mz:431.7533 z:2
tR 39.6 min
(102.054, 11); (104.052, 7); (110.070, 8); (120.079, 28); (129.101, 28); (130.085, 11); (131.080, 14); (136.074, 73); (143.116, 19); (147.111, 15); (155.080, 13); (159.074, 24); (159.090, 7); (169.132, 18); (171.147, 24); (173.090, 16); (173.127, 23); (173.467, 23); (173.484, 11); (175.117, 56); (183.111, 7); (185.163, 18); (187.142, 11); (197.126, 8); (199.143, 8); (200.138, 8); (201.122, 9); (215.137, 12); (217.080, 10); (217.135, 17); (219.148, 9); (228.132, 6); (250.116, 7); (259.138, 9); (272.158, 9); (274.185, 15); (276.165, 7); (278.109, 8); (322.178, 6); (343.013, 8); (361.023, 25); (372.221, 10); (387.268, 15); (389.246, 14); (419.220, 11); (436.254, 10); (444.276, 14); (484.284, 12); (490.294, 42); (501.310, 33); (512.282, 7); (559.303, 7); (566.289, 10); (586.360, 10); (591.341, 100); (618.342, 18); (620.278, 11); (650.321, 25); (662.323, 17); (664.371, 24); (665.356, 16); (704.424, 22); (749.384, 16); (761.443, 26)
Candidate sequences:
* TGLTTLTR, probability 0.99
Theoretical neutral mass: 861.4920 Da; Error: +0.1 ppm; Share of listed intensity explained: 30%; Residues the ladder does not order: none
Identified fragments: 175.117 [y1] | 276.165 [y2] | 389.246 [y3] | 490.294 [y4] | 591.341 [y5] | 704.424 [y6] | 761.443 [y7] | 159.074 [b2] | 272.158 [b3] | 259.138 [y2-17] | 372.221 [y3-17] | 131.080 [a2]

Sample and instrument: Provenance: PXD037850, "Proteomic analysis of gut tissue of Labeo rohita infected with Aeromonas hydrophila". Species of origin: Labeo rohita. Conditions of this sample: material: intestine tissue; treatment: vehicle (PBS injection); time: 48 hours post infection. Proteins were subjected to digestion with trypsin. Tandem mass spectra were obtained on Orbitrap Fusion by means of HCD fragmentation.